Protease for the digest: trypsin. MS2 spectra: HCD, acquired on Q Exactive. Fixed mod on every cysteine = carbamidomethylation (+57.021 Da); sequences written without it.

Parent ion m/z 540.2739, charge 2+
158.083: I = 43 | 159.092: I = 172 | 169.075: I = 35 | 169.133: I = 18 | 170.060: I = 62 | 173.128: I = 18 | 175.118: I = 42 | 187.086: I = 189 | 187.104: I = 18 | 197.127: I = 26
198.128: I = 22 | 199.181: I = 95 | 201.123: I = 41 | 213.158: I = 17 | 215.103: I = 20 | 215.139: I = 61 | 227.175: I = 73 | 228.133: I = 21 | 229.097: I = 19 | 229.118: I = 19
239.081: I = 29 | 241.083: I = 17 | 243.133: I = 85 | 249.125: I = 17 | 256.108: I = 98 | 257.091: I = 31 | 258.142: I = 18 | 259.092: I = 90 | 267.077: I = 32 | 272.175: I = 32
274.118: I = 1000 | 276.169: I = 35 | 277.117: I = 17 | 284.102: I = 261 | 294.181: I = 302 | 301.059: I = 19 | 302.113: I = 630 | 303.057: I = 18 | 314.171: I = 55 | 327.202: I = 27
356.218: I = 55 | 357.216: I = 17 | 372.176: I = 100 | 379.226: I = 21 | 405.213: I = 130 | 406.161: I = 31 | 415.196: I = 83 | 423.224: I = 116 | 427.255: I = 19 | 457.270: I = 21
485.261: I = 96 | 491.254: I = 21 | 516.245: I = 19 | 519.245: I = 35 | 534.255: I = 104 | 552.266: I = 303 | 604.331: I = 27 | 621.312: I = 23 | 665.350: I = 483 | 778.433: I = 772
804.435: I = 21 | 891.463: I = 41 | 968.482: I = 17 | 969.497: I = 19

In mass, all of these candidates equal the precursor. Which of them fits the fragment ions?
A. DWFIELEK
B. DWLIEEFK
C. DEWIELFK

B
Matching the b and y ions to the spectrum gives 2 for A, 7 for B and 1 for C.

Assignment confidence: high, 99%
Ion assignments: 159.092 (imm(W)) | 199.181 (internal LI-CO) | 215.139 (internal IE-CO) | 227.175 (internal LI) | 241.083 (internal EE-H2O) | 243.133 (internal IE) | 249.125 (internal EF-CO) | 259.092 (internal EE) | 274.118 (a2) | 276.169 (y2-H2O) | 277.117 (internal EF) | 284.102 (b2-H2O) | 294.181 (y2) | 302.113 (b2) | 356.218 (internal LIE) | 372.176 (internal IEE) | 405.213 (y3-H2O) | 406.161 (internal EEF) | 415.196 (b3) | 423.224 (y3) | 485.261 (internal LIEE) | 519.245 (internal IEEF) | 534.255 (y4-H2O) | 552.266 (y4) | 665.350 (y5) | 778.433 (y6)